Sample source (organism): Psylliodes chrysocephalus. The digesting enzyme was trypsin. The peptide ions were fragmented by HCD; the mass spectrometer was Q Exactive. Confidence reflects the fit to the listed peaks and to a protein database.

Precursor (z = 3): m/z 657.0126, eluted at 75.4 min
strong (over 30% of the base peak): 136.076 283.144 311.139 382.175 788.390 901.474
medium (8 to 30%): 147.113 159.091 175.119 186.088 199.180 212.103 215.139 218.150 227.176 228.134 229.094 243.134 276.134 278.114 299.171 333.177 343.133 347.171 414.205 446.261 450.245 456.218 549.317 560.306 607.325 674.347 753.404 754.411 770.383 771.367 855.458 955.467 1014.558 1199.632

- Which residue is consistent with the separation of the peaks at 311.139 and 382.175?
  The match is alanine (A): gap 71.036, residue mass 71.037.

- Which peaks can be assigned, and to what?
  - 147.113: y1
- 218.150: y2
- 333.177: y3
- 446.261: y4
- 560.306: y5
- 674.347: y6
- 788.390: y7
- 901.474: y8
- 1014.558: y9
- 1199.632: y11
- 311.139: b2
- 382.175: b3
- 770.383: b6
- 955.467: b8
- 771.367: y7-NH3
- 283.144: a2
- 186.088: int(GQ)
- 199.180: int(LI-CO)
- 227.176: int(LI)
- 228.134: int(IN)
- 229.094: int(NN)
- 276.134: int(FQ)
- 299.171: int(QLG)
- 347.171: int(AFQ)
- 456.218: int(INNN)
- 136.076: immonium Y

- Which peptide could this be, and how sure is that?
  YFAFQLGQLINNNIDAK (confidence 0.99)

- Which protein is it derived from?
  Carboxylic ester hydrolase (PSYICH_LOCUS5101, A0A9P0GAY5), residues 253 to 269.

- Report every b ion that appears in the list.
  b2, b3, b6 and b8.

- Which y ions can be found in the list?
  y1, y2, y3, y4, y5, y6, y7, y8, y9 and y11.

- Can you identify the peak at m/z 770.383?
  m/z 770.383 represents b6, namely the first 6 residues (YFAFQL), charge 1+.